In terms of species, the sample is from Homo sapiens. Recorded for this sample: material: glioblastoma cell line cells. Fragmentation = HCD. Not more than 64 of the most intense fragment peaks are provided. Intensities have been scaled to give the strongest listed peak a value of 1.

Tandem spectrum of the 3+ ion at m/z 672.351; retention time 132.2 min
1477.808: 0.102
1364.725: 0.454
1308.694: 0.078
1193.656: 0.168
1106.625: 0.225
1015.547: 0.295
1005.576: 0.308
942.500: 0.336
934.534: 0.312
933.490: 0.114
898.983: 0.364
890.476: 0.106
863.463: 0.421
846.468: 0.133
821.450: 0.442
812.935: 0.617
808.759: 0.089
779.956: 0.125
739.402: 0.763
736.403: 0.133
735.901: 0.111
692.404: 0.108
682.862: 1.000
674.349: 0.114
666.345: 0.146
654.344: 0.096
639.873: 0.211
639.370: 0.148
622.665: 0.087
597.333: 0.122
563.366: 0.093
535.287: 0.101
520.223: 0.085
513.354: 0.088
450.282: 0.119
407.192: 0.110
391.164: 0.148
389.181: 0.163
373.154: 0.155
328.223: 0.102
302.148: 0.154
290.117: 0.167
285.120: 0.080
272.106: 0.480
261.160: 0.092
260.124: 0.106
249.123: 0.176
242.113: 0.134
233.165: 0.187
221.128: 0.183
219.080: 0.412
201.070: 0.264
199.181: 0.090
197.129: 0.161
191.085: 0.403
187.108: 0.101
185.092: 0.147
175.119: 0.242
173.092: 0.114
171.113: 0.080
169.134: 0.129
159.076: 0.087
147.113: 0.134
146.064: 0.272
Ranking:
  MSATFIGNSTAIQ(+0.98)ELFKR [confident, 99%]
Modifications: deamidation on Q13
Chemical formula: C89H143N23O28S
Calculated mass: 2014.0194 Da
Observed mass: 2014.031 Da
Order taken from the database: F16-K17
Peak labels:
1477.808: 0.102 <y13>
1364.725: 0.454 <y12>
1308.694: 0.078 <unknown>
1193.656: 0.168 <y10>
1106.625: 0.225 <y9>
1015.547: 0.295 <unknown>
1005.576: 0.308 <y8>
942.500: 0.336 <y17^2>
934.534: 0.312 <y7>
933.490: 0.114 <y17-H2O^2>
898.983: 0.364 <y16^2>
890.476: 0.106 <y16-NH3^2>
863.463: 0.421 <y15^2>
846.468: 0.133 <unknown>
821.450: 0.442 <y6>
812.935: 0.617 <y14^2>
808.759: 0.089 <unknown>
779.956: 0.125 <unknown>
739.402: 0.763 <y13^2>
736.403: 0.133 <unknown>
735.901: 0.111 <unknown>
692.404: 0.108 <y5>
682.862: 1.000 <y12^2>
674.349: 0.114 <y12-NH3^2>
666.345: 0.146 <p-H2O^3>
654.344: 0.096 <y11^2>
639.873: 0.211 <unknown>
639.370: 0.148 <unknown>
622.665: 0.087 <unknown>
597.333: 0.122 <y10^2>
563.366: 0.093 <y4>
535.287: 0.101 <unknown>
520.223: 0.085 <b5-H2O>
513.354: 0.088 <unknown>
450.282: 0.119 <y3>
407.192: 0.110 <int(SATF)>
391.164: 0.148 <b4>
389.181: 0.163 <unknown>
373.154: 0.155 <b4-H2O>
328.223: 0.102 <unknown>
302.148: 0.154 <unknown>
290.117: 0.167 <b3>
285.120: 0.080 <unknown>
272.106: 0.480 <b3-H2O>
261.160: 0.092 <int(FI)>
260.124: 0.106 <int(SAT)>
249.123: 0.176 <int(TF)>
242.113: 0.134 <int(SAT-H2O)>
233.165: 0.187 <int(FI-CO)>
221.128: 0.183 <int(TF-CO)>
219.080: 0.412 <b2>
201.070: 0.264 <b2-H2O>
199.181: 0.090 <unknown>
197.129: 0.161 <unknown>
191.085: 0.403 <a2>
187.108: 0.101 <unknown>
185.092: 0.147 <unknown>
175.119: 0.242 <y1>
173.092: 0.114 <int(AT)>
171.113: 0.080 <int(IG)>
169.134: 0.129 <unknown>
159.076: 0.087 <int(SA)>
147.113: 0.134 <unknown>
146.064: 0.272 <unknown>